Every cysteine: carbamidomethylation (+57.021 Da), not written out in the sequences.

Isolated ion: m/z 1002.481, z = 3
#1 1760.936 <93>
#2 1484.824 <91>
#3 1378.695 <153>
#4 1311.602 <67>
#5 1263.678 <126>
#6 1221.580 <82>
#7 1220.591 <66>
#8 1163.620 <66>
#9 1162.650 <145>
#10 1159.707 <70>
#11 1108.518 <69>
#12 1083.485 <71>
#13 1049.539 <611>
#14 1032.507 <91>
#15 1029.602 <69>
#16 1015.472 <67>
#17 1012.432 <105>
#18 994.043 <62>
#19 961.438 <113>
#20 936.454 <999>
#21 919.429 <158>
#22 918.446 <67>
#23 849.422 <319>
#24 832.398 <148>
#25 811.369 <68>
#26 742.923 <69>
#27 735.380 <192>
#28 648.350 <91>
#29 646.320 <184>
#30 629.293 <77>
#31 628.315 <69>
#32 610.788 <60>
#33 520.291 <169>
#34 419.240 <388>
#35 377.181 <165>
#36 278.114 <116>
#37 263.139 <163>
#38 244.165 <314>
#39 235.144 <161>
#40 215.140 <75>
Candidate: VYNPTAWEFLENYDTLISNSQTPFR [0.99]
PTMs: none
Elemental formula: C138H197N33O43
Matched intensity: 76%
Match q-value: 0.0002
Protein match: FAS1 domain-containing protein (PSYICH_LOCUS11310, A0A9P0D619)
Position in protein: 21-45
Protein's organism: Psylliodes chrysocephalus
Neutral mass: 3004.421 Da
Assigned peaks: 215.140 internal-TL, 235.144 a(2), 263.139 b(2), 278.114 internal-YN, 377.181 b(3), 419.240 y(3), 520.291 y(4), 628.315 b(6)-H2O, 629.293 b(6)-NH3, 646.320 b(6), 648.350 y(5), 735.380 y(6), 832.398 b(7), 849.422 y(7), 918.446 y(8)-H2O, 919.429 y(8)-NH3, 936.454 y(8), 961.438 b(8), 1032.507 y(9)-NH3, 1049.539 y(9), 1108.518 b(9), 1221.580 b(10), 1263.678 y(11), 1378.695 y(12)

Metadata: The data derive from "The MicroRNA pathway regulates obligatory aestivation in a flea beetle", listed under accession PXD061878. Sample origin: Psylliodes chrysocephalus. Recorded for this sample: material: whole body, adult females (pool of 4). The proteins had been digested by trypsin. Mass spectrometer Q Exactive, fragmentation HCD.